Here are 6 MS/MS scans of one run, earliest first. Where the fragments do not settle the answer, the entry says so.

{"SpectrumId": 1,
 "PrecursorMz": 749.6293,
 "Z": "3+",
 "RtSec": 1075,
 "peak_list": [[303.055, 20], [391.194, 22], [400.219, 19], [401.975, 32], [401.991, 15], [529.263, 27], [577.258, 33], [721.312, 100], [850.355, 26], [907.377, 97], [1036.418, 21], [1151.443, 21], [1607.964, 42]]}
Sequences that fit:
* KGDVEGS[Phospho]QSQDEGEGSGESER	tentative, 50%
* KGDVEGSQS[Phospho]QDEGEGSGESER	tentative, 40%
Too few site-determining ions to place the modification firmly.
Fragment ions under the best match:
  721.31 y7
  907.38 y9
  577.26 y5
  529.26 b5
  850.36 y8
  391.19 y3
  1036.42 y10
  1151.44 y11
  400.22 b4

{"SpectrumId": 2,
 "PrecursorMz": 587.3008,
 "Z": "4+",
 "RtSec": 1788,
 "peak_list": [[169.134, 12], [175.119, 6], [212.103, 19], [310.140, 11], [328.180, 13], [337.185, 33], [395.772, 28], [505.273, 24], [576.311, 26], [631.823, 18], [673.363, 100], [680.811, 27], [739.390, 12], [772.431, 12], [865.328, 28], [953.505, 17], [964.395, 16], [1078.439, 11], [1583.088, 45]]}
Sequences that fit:
* RKELEEVS[Phospho]PETPVVPATTQR	tentative, 60%
* RKELEEVSPET[Phospho]PVVPATTQR	doubtful, 30%
Too few site-determining ions to place the modification firmly.
Fragment ions under the best match:
  673.36 y6
  337.19 y6++
  680.81 b11-H2O++
  576.31 y5
  505.27 y4
  953.51 b8-H3PO4
  328.18 y6-H2O++
  772.43 y7
  175.12 y1

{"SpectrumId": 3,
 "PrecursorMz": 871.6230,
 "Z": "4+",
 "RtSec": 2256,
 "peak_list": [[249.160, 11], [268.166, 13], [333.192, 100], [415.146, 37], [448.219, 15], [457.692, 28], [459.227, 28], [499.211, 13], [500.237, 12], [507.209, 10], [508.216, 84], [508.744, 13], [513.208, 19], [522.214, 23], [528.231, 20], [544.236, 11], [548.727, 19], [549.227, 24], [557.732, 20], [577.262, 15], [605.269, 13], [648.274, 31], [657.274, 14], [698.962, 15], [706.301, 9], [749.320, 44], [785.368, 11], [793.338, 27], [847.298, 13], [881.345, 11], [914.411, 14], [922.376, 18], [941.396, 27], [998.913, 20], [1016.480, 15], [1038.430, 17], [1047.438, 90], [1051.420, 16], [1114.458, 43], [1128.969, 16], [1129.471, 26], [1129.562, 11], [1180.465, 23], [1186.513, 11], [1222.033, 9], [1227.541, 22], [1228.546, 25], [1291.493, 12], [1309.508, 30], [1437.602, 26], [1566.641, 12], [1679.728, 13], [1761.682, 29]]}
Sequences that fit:
* T[Phospho]PDTNHTPVALYPDSDLEKEEEESEEDWK	leaning, 80%
* TPDT[Phospho]NHTPVALYPDSDLEKEEEESEEDWK	doubtful, 15%
Too few site-determining ions to place the modification firmly.
Fragment ions under the best match:
  333.19 y2
  1047.44 y17++
  749.32 b7-H3PO4
  1114.46 b10
  415.15 b7-H2O++
  648.27 b6-H3PO4
  1309.51 y10
  793.34 y6
  941.40 y15++
  1437.60 y11
  1129.47 y18++ M+1
  1228.55 b11 M+1
  549.23 b10-H2O++ M+1
  1180.47 y9
  522.21 b9++
  1227.54 b11
  528.23 internal PDSDL
  998.91 y16++
  557.73 b10++
  513.21 b9-H2O++
  548.73 b10-H2O++
  922.38 y7
  1038.43 y17-H2O++
  1128.97 y18++
  1051.42 y8
  448.22 y3
  577.26 y4
  1016.48 b10-H3PO4
  657.27 internal PDSDLE
  268.17 internal PVA
  847.30 b7
  508.74 b10-H3PO4++
  1679.73 y13
  605.27 b11-H2O++
  1291.49 y10-H2O
  1566.64 y12
  1129.56 b11-H3PO4
  706.30 y5

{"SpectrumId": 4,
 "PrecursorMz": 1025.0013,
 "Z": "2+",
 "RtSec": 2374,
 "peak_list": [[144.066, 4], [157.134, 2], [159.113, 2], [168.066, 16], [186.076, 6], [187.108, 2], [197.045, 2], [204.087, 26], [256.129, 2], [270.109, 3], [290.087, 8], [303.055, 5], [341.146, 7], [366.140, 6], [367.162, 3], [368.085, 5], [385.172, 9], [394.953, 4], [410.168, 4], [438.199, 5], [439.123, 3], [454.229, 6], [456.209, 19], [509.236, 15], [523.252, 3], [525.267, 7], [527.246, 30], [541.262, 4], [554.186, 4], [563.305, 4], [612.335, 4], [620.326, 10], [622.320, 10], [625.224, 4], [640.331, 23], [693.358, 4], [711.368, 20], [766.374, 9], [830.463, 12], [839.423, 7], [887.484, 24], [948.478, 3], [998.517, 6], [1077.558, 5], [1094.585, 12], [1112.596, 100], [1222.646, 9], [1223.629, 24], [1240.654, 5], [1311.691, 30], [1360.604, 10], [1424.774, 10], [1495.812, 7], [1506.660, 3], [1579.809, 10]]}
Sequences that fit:
* SVS[Phospho]EAALAQPQGPLGTDSLK	fairly confident, 90%
* S[Phospho]VSEAALAQPQGPLGTDSLK	doubtful, 10%
Too few site-determining ions to place the modification firmly.
Fragment ions under the best match:
  1112.60 y11
  1311.69 y13
  527.25 b6-H3PO4
  1223.63 y12-NH3
  887.48 y9
  640.33 b7-H3PO4
  711.37 b8-H3PO4
  456.21 b5-H3PO4
  830.46 y8
  1094.59 y11-H2O
  620.33 y6
  1424.77 y14
  1222.65 y12-H2O
  385.17 b4-H3PO4
  839.42 b9-H3PO4
  1495.81 y15
  998.52 y10-NH3
  1240.65 y12
  368.09 internal S[Phospho]EA
  554.19 b5
  625.22 b6
  563.31 y5
  439.12 internal S[Phospho]EAA
  159.11 a2
  256.13 b3-H3PO4
  187.11 b2

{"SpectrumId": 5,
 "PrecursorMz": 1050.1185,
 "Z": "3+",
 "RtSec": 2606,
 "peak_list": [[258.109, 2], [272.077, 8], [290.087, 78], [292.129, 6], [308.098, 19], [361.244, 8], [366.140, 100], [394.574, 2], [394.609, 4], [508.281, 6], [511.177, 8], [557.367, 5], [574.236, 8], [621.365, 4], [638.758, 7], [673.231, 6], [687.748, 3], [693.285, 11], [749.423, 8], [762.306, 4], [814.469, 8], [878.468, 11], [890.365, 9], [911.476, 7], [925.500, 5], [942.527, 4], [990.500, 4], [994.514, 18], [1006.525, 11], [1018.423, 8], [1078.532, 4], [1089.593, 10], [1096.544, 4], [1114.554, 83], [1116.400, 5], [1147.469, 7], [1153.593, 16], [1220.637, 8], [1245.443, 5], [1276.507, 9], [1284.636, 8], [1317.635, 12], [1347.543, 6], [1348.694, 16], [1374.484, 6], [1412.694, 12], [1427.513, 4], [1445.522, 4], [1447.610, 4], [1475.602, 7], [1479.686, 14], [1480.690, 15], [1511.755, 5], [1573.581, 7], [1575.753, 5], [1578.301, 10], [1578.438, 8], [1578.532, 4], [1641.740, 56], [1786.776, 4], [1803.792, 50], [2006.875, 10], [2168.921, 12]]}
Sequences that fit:
* ERYEDS[Phospho]QQEEAQYGAMFQEQLM[Oxidation]TLK	confident, 99%
Fragment ions:
  1153.59 y9
  1348.69 y12-CH4SO
  1412.69 y12
  878.47 y7
  693.29 b5
  1006.53 y8
  1089.59 y9-CH4SO
  1276.51 b10-H3PO4
  890.37 b7-H3PO4
  814.47 y7-CH4SO
  1220.64 y10-CH4SO
  1018.42 b8-H3PO4
  1284.64 y10
  361.24 y3
  749.42 y6
  574.24 b9-H3PO4++
  1147.47 b9-H3PO4
  1573.58 b12
  1475.60 b12-H3PO4
  638.76 b10-H3PO4++
  1347.54 b11-H3PO4
  292.13 internal YGA
  508.28 y4
  1374.48 b10
  1511.76 y13-CH4SO
  1575.75 y13
  557.37 y5-CH4SO
  1116.40 b8
  1245.44 b9
  942.53 y8-CH4SO
  621.37 y5
  762.31 b6-H3PO4
  1427.51 b11-H2O
  1445.52 b11
  687.75 b10++

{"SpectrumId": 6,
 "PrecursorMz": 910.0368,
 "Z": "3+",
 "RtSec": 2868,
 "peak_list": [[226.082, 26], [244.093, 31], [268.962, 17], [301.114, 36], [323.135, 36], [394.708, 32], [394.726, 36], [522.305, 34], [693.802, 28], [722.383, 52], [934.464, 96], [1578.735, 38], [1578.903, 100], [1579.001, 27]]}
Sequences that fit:
* [Gln->pyro-Glu]-QPNEGSSSQEEEGPSTS[Phospho]PDAESLFR	tentative, 45%
* [Gln->pyro-Glu]-QPNEGSSSQEEEGPS[Phospho]TSPDAESLFR	doubtful, 5%
* none of these	tentative, 50%
Too few site-determining ions to place the modification firmly.
Fragment ions under the best match:
  934.46 y8
  722.38 y6
  323.14 b3
  301.11 internal NEG
  522.31 y4
  244.09 internal NE
  693.80 y12++
  226.08 internal NE-H2O

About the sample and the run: This sample is of Homo sapiens origin. Recorded for this sample: strain: U2OS; material: cells; genotype: stable HA-RelA expression; treatment: etoposide; dose: 50 µM; time: 60 min; medium: DMEM with 10% FBS; extract: anti-HA RelA immunoprecipitation, TiO2 phosphopeptide enrichment. Proteolysis was carried out with trypsin. Peptides were fragmented with HCD and the spectra were recorded on Q Exactive HF.